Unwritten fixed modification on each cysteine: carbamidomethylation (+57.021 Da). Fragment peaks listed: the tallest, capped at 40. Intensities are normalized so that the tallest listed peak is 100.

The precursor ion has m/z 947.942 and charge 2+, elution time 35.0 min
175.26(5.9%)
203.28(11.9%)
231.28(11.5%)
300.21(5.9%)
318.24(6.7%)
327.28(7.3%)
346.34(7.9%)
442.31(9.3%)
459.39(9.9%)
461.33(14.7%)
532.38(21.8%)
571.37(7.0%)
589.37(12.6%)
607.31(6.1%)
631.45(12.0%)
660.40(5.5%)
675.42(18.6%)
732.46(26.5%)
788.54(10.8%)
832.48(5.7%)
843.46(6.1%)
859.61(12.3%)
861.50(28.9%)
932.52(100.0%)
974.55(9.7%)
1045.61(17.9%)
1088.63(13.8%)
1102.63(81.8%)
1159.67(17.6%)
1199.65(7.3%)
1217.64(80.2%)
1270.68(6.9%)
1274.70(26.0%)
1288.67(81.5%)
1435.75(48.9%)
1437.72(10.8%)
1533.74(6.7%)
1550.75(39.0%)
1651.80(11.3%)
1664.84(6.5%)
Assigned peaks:
ion	m/z
y_1	175.26
y_4	461.33
y_5	532.38
y_6	631.45
y_7	732.46
y_8	861.50
y_9	932.52
y_10	1045.61
y_11	1102.63
y_12	1217.64
y_13	1288.67
y_14	1435.75
y_15	1550.75
y_16	1651.80
b_6	607.31
y_8-H2O	843.46
y_12-H2O	1199.65
y_13-H2O	1270.68
y_15-NH3	1533.74
b_4-H2O	327.28
b_5-H2O	442.31
b_6-H2O	589.37
b_7-H2O	660.40
b_9-H2O	832.48
Call: AATTDFADGIAETVAGNDR
ID confidence: 99%
Competing matches: none found
Formula: C78H123N23O32; Bonds covered: 14 of 18; Measured neutral mass: 1893.869 Da

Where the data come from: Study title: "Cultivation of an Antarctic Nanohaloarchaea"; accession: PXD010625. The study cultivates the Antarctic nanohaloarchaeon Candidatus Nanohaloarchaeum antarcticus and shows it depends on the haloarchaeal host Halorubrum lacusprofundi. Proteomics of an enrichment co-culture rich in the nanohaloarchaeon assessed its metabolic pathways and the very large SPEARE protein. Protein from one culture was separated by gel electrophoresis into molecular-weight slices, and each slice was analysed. Digested with trypsin. The data come from Orbitrap Fusion Lumos. Fragment m/z values are accurate only to about 0.5.